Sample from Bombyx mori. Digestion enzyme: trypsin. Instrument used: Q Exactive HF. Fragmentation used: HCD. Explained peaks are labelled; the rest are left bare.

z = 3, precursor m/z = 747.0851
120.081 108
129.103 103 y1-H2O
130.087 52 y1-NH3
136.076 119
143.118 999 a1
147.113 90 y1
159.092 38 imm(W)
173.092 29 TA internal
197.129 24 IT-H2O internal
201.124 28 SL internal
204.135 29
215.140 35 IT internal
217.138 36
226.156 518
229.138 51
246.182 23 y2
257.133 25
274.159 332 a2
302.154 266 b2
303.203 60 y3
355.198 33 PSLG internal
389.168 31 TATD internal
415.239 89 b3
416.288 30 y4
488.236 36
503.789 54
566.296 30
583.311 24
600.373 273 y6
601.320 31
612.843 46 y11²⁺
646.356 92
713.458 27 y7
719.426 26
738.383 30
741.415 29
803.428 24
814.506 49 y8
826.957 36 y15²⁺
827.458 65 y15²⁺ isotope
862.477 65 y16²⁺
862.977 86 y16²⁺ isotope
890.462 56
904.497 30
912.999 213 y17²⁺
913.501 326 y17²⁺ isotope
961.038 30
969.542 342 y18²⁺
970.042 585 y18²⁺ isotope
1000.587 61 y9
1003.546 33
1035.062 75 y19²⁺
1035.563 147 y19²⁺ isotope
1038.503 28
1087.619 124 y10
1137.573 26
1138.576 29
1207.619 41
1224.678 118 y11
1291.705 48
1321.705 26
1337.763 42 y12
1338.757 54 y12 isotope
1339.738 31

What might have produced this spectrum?
* [Carbamidomethyl]-IMITATDVIHSWTIPSLGVK, probability 0.85

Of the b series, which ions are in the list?
b2 and b3.

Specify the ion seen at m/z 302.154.
Ion: b2. m/z: 302.154. Corresponds to the first 2 residues (IM), charge 1+.

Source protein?
Cytochrome c oxidase subunit 2 (COII, Q9MID9), residues 152 to 171; the same sequence is also encoded elsewhere (other genes: 2).

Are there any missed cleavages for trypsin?
No missed cleavages.